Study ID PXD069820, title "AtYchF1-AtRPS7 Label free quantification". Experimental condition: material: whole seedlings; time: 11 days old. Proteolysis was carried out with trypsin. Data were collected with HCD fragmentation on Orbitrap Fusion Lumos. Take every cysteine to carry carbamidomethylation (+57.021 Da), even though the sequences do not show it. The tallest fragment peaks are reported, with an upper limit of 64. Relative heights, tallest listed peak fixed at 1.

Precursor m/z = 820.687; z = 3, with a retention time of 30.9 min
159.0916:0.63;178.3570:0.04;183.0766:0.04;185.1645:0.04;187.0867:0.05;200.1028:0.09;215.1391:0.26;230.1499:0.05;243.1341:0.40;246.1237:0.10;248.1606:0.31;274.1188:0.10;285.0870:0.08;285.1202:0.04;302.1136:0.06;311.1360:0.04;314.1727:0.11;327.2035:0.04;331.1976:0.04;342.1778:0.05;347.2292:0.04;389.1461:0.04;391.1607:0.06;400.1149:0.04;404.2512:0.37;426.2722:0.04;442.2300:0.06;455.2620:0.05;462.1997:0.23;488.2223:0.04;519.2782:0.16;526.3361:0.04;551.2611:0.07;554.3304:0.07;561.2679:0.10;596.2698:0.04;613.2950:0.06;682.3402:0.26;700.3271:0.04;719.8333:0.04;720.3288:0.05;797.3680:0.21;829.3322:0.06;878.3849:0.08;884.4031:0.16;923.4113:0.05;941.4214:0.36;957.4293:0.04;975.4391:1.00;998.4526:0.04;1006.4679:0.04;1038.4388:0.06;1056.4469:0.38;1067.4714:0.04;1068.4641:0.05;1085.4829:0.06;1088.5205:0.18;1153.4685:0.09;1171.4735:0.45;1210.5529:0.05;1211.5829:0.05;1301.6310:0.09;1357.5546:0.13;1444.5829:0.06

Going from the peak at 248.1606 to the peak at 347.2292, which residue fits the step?
The peaks are 99.0686 apart, matching valine (V) with residue mass 99.0684.

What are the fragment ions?
248.16 [y2+ +TK] | 347.23 [y3+ +V] | 404.25 [y4+ +G] | 519.28 [y5+ +D] | 682.34 [y6+ +Y] | 797.37 [y7+ +D] | 884.40 [y8+ +S] | 941.42 [y9+ +G] | 1056.45 [y10+ +D] | 1171.47 [y11+ +D] | 1357.55 [y12+ +W] | 1444.58 [y13+ +S] | 243.13 [b2+ +LE] | 314.17 [b3+ +A] | 442.23 [b4+ +Q] | 613.30 [b6+ +GN] | 700.33 [b7+ +S] | 230.15 [y2-H2O+] | 923.41 [y9-H2O+] | 1038.44 [y10-H2O+] | 1153.47 [y11-H2O+] | 596.27 [b6-NH3+] | 998.45 [b11-H2O+] | 1085.48 [b12-H2O+] | 215.14 [a2+] | 200.10 [internal-AQ] | 246.12 [internal-SW-CO] | 274.12 [internal-SW] | 302.11 [internal-WD] | 389.15 [internal-SWD] | 159.09 [immonium W]

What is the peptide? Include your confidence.
LEAQGNSTGGTSWDDGSDYDGVTK
How sure: 99%

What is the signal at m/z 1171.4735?
m/z 1171.4735: y11+, the last 11 residues (DDGSDYDGVTK), charge 1+.